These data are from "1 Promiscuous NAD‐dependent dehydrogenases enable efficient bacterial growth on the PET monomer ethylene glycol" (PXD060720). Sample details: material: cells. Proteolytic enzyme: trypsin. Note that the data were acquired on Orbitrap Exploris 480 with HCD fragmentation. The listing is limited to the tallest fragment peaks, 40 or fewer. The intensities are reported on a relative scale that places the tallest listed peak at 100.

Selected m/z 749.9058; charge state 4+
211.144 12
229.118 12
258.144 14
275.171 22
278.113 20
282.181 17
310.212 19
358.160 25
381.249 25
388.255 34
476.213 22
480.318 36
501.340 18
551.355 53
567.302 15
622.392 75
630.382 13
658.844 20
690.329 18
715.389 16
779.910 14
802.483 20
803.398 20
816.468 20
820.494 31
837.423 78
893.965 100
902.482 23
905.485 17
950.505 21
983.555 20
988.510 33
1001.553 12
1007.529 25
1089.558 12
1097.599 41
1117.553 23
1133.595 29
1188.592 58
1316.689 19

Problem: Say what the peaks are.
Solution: y2 +QK 275.171, y3 +L 388.255, y4 +I 501.340, y5 +E 630.382, y6 +W 816.468, y8 +GD 988.510, y9 +E 1117.553, y10 +A 1188.592, y11 +K 1316.689, y11(2+) 658.844, y12(2+) +L 715.389, y13(2+) +E 779.910, y14(2+) +D 837.423, y15(2+) +I 893.965, y16(2+) +I 950.505, y17(2+) +N 1007.529, b3 +APL 282.181, b4 +V 381.249, b5 +V 480.318, b6 +A 551.355, b7 +A 622.392, b9 +PT 820.494, b10 +Y 983.555, b11 +N 1097.599, y2-NH3 258.144, b9-H2O 802.483, PL internal 211.144, ID internal 229.118, YN internal 278.113, PLV internal 310.212, IDE internal 358.160, PTYN internal 476.213

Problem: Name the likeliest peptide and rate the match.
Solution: APLVVAAPTYNIIDELKAEGDWEILQK 95%
Probably mixed in: DVAQLHAAVVEIVVLEDAEVK, 3+, precursor 749.75. Ions: y6 690.329, y8 902.482, b9 905.485, y9 1001.553, b11 1133.595